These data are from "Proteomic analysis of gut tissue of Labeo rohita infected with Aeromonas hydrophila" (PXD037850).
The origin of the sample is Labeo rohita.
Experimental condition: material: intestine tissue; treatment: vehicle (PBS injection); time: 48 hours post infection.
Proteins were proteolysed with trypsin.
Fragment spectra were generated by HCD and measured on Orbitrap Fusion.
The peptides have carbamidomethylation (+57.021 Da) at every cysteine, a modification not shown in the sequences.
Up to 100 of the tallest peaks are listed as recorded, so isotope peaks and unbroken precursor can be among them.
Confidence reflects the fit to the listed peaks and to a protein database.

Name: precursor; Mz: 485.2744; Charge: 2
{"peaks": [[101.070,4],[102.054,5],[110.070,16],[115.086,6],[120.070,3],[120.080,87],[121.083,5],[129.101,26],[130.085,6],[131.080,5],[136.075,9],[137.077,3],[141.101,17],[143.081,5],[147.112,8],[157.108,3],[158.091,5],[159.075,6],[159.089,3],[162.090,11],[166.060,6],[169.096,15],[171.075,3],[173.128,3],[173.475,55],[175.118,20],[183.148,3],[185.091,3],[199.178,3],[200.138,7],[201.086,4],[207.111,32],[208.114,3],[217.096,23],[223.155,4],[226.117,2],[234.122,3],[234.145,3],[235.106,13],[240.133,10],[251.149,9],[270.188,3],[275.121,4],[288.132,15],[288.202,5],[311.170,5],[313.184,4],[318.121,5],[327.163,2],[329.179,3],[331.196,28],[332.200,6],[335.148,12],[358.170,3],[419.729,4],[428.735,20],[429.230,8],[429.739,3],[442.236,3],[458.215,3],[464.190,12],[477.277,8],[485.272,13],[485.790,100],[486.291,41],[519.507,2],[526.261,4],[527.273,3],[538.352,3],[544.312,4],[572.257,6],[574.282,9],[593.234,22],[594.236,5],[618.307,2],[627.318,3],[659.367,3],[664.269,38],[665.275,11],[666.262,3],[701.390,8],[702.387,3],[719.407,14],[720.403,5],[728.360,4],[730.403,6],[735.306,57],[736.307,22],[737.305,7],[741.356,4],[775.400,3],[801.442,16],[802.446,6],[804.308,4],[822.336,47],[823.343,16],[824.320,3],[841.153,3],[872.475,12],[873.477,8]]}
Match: PAAASQIPSK (secure, 99%)
Molecular formula: C42H72N12O14 | Monoisotopic mass: 968.5291 Da | Mass error: +5.3 ppm | Intensity explained: 18%
Fragment annotation:
147.11: y1
234.15: y2
331.20: y3
659.37: y6
730.40: y7
801.44: y8
872.48: y9
169.10: b2
240.13: b3
311.17: b4
526.26: b6
129.10: y1-H2O
130.09: y1-NH3
313.18: y3-H2O
141.10: a2
485.27: precursor 2+
101.07: Imm-Q
332.20: y3 isotope
802.45: y8 isotope
873.48: y9 isotope